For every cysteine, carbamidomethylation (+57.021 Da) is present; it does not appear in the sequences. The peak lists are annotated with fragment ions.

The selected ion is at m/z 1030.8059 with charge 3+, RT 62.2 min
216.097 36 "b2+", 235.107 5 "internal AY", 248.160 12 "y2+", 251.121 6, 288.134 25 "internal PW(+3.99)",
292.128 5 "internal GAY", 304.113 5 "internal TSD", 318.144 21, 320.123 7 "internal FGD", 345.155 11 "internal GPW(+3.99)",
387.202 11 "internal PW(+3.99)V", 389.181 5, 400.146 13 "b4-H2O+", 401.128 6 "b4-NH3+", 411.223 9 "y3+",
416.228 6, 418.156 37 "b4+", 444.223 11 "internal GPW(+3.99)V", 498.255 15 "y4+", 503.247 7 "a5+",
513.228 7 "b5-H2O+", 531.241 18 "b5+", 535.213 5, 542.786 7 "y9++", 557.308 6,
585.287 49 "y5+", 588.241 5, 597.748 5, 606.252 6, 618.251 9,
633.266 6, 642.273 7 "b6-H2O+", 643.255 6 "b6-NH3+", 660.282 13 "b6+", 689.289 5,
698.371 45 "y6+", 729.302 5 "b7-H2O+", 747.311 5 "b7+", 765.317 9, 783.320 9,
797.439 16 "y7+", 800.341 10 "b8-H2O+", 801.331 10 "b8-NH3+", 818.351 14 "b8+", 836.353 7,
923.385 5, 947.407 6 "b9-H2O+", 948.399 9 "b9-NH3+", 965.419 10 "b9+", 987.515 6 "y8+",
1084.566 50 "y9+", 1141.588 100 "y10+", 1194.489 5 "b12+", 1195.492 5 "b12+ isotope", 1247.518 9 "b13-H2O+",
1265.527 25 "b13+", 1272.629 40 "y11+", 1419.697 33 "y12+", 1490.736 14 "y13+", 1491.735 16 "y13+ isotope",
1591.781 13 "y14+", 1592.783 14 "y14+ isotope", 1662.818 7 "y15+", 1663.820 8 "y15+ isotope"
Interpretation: NTSDIESAFGDGAYATAFMGPW(+3.99)VISSYTK
Estimated probability: 0.90
PTMs: oxidation to kynurenine on W22 | Molecular formula: C138H200N32O47S | Error: -0.2 ppm | Matched intensity: 88% | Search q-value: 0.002 | Protein's organism: Acetivibrio thermocellus | Order not fixed by the main ion series: N1-T2, S3-D4, G10-G12, T28-K29

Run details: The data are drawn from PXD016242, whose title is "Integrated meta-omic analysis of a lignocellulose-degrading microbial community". Sample conditions: organism: SEM1b microbial consortium (Ruminiclostridium thermocellum, Coprothermobacter proteolyticus, Methanothermobacter thermautotrophicus and others); material: cells from culture; medium: spruce cellulose medium; time: 13 h. Enzyme: trypsin. For these measurements the instrument was Q Exactive and fragmentation was done by HCD.